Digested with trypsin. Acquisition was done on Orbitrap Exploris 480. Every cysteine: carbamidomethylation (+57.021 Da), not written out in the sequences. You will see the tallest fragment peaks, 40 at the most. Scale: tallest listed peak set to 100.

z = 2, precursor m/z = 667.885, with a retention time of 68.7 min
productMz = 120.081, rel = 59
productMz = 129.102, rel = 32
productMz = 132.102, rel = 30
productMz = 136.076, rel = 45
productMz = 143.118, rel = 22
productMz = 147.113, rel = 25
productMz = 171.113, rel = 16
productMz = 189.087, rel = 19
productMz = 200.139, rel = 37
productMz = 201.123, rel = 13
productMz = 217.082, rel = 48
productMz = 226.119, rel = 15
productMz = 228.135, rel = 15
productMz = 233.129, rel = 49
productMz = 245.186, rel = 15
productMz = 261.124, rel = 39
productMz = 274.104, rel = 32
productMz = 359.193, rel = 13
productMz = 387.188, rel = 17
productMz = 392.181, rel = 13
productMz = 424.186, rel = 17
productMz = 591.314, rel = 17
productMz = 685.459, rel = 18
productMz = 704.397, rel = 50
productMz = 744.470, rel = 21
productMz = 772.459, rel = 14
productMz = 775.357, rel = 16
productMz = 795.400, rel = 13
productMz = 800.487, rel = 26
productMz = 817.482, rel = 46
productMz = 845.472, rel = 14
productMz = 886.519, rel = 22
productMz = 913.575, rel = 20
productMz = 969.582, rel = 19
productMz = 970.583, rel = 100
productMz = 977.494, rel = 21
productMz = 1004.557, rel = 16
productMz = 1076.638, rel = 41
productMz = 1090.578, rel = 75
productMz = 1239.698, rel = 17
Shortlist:
1. AKVEYIISEGLL - 99%
Modifications: none
Elemental formula: C62H103N13O19
Theoretical neutral mass: 1333.7493 Da
Explained intensity: 33%
Bonds covered: 6 of 11
Peptide ends: one end was not made by the enzyme
Ions assigned: 132.102 is y1, 245.186 is y2, 200.139 is b2, 591.314 is b5, 704.397 is b6, 817.482 is b7, 1090.578 is b10, 274.104 is int SEG, 387.188 is int ISEG, 392.181 is int VEY, 136.076 is Imm-Y